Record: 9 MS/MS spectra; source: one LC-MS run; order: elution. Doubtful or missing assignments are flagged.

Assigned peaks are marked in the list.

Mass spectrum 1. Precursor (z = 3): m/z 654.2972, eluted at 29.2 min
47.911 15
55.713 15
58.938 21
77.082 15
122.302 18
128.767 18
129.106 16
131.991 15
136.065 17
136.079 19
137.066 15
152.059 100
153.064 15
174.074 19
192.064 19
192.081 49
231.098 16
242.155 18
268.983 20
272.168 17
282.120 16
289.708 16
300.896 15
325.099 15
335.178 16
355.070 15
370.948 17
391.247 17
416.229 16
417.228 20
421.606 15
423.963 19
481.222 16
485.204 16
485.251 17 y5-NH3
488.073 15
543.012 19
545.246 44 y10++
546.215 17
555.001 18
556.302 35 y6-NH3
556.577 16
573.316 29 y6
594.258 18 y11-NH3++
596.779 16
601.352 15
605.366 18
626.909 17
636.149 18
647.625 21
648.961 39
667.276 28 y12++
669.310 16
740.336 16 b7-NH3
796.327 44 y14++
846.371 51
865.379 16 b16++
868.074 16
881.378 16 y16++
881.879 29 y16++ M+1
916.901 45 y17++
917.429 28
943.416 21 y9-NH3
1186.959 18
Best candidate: KAAVEEEDEEEEAGGRGR (90%)
Share of listed intensity explained: 26%

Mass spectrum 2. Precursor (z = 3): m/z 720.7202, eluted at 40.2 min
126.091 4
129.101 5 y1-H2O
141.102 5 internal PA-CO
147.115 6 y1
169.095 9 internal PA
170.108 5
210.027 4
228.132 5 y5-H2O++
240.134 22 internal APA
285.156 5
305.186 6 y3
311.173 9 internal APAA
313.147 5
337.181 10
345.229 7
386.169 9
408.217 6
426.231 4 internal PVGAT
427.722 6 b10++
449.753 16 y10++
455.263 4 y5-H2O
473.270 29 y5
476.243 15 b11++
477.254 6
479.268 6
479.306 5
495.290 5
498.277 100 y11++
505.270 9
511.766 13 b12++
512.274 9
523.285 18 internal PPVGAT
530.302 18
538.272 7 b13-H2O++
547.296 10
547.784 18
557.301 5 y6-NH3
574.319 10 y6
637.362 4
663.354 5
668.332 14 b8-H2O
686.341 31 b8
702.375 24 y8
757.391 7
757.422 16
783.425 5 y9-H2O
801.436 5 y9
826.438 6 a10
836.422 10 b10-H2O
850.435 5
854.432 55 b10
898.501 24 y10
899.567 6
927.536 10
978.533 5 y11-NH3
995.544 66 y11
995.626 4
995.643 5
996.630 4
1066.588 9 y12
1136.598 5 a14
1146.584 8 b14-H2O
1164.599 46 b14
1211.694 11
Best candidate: KAAEGGATPAPAAAPPVGATPASAK at M+1 (90%)
Share of listed intensity explained: 74%

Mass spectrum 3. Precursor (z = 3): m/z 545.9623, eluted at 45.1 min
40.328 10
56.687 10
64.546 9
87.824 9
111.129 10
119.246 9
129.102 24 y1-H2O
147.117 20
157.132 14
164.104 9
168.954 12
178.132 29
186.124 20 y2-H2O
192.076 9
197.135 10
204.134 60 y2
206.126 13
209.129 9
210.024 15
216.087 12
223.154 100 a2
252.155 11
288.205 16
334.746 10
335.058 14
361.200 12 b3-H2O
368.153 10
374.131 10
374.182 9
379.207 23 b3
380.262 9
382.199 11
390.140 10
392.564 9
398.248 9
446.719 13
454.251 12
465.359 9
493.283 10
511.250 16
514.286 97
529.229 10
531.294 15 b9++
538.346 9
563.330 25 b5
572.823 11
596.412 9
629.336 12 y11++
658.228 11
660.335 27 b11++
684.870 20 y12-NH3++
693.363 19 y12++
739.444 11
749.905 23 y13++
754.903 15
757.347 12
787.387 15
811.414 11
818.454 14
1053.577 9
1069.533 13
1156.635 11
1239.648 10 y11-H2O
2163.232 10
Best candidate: HIQLAIRNDEELGK (95%)
Share of listed intensity explained: 37%

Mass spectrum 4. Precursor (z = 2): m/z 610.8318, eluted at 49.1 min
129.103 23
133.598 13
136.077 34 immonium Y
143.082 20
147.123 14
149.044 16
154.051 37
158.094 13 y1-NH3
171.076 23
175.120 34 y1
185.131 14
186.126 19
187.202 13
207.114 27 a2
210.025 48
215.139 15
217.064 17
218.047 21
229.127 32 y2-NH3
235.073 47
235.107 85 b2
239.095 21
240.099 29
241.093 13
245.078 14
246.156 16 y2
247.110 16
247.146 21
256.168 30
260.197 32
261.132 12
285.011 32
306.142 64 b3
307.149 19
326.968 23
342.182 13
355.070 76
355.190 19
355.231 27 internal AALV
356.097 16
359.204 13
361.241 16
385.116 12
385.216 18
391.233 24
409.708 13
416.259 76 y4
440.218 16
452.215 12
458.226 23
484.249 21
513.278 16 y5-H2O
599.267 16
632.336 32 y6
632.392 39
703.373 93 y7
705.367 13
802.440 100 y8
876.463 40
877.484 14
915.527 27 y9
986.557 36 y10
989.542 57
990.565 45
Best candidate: YAALVATDVAAR (99%)
Share of listed intensity explained: 39%

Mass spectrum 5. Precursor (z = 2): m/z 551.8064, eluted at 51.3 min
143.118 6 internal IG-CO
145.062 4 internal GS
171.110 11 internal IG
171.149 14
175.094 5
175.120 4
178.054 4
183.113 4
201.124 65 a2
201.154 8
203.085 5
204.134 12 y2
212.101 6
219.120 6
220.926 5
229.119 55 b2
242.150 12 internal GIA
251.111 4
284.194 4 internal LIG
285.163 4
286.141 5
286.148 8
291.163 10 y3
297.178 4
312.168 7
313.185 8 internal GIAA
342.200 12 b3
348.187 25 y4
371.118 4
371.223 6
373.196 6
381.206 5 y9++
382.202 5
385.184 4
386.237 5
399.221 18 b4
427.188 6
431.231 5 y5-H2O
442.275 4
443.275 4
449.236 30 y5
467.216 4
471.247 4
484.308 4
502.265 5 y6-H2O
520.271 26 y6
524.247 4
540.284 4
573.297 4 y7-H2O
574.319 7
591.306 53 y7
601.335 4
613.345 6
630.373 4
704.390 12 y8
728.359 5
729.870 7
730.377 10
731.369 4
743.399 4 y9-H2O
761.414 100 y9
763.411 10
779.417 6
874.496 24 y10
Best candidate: DLIGIAATGSGK (99%)
Share of listed intensity explained: 70%

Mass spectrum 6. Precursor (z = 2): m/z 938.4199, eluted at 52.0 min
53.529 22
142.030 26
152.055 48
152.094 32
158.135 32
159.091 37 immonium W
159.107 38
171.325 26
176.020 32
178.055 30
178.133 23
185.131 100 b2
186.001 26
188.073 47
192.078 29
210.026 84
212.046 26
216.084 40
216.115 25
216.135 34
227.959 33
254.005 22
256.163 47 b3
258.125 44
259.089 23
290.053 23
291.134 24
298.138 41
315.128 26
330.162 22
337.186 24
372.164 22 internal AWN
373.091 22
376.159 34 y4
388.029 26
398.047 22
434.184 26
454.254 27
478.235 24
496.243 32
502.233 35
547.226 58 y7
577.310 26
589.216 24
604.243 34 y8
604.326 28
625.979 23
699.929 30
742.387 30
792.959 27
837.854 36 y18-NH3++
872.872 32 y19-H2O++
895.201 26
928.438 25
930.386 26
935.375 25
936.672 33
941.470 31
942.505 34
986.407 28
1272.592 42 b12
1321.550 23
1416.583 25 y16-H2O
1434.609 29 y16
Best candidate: IAAWNTERDGSAGGGGGGGW (75%) / another sequence or form (25%)

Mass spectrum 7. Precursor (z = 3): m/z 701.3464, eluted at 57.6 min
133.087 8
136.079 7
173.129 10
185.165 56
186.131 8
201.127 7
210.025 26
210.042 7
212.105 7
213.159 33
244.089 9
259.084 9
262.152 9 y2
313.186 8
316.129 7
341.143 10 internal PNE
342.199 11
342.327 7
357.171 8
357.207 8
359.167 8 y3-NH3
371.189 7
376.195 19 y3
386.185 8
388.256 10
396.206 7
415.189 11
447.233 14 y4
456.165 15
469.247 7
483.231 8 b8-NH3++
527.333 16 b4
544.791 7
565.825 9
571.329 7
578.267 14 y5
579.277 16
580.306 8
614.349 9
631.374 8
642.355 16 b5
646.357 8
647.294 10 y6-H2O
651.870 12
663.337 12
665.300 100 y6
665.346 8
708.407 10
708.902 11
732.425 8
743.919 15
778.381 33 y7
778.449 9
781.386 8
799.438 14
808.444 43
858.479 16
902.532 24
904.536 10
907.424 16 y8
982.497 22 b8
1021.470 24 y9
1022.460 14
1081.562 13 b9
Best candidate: KVWLDPNEVNEISMANSR (99%)
Share of listed intensity explained: 36%

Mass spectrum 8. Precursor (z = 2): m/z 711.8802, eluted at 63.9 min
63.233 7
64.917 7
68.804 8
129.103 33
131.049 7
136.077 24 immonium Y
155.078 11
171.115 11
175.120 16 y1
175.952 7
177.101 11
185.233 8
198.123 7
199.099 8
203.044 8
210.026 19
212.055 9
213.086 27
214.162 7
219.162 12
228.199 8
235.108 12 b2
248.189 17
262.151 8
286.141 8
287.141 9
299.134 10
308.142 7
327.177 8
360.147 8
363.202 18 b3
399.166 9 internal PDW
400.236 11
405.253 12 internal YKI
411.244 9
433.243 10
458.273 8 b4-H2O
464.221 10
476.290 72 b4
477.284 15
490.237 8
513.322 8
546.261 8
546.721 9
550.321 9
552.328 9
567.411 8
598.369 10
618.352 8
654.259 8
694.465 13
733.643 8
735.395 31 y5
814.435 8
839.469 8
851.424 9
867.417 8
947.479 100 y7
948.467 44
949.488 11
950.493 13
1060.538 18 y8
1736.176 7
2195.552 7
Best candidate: AYKIPDWFLNR (95%)
Share of listed intensity explained: 36%

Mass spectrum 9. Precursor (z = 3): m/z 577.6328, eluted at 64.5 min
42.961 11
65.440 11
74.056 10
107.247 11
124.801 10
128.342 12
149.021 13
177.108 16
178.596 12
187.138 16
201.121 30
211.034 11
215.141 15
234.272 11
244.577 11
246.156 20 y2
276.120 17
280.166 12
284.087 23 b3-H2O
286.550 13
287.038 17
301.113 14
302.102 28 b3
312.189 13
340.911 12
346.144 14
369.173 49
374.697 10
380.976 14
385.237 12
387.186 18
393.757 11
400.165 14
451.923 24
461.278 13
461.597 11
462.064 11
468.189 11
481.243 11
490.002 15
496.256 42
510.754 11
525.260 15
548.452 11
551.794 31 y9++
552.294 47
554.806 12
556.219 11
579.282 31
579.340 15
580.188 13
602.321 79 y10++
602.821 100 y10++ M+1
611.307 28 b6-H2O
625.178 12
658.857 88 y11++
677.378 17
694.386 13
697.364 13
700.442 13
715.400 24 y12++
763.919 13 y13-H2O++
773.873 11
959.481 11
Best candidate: EGDILTLLESEREAR (85%) / another sequence or form (15%)
Share of listed intensity explained: 34%

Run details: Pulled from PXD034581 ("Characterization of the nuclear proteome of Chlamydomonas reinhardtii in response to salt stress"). Sample source (organism): Chlamydomonas reinhardtii. Sample conditions: strain: CC-503 cw92 mt+; material: cells; extract: nuclear proteins; medium: TAP medium; time: 24 h. Protease: trypsin. Tandem mass spectra were obtained on maXis.